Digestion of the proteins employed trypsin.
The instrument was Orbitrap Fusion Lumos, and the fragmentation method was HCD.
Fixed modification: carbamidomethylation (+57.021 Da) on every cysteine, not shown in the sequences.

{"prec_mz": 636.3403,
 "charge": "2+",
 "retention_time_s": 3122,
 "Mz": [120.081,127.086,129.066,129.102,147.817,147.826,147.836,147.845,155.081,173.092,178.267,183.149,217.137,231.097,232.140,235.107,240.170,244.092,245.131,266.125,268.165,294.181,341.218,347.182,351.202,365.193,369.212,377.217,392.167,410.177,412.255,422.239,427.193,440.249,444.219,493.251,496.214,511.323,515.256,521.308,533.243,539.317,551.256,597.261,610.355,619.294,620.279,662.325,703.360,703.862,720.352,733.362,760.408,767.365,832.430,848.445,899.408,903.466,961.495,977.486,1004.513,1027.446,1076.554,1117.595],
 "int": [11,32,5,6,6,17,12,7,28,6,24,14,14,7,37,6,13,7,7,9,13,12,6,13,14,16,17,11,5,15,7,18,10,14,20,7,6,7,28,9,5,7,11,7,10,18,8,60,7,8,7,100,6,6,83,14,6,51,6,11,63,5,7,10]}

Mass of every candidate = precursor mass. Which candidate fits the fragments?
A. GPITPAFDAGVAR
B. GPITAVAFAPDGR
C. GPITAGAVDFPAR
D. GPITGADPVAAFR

Option B. Number of matched b and y ions: 6 for A, 15 for B, 8 for C and 6 for D.

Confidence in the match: almost certain, 99%
Ion assignments: 232.140: y2, 444.219: y4, 515.256: y5, 662.325: y6, 733.362: y7, 832.430: y8, 903.466: y9, 1004.513: y10, 1117.595: y11, 155.081: b2, 268.165: b3, 369.212: b4, 440.249: b5, 539.317: b6, 610.355: b7, 427.193: y4-NH3, 351.202: b4-H2O, 422.239: b5-H2O, 521.308: b6-H2O, 127.086: a2, 240.170: a3, 341.218: a4, 412.255: a5, 511.323: a6, 173.092: internal-TA, 120.081: Imm-F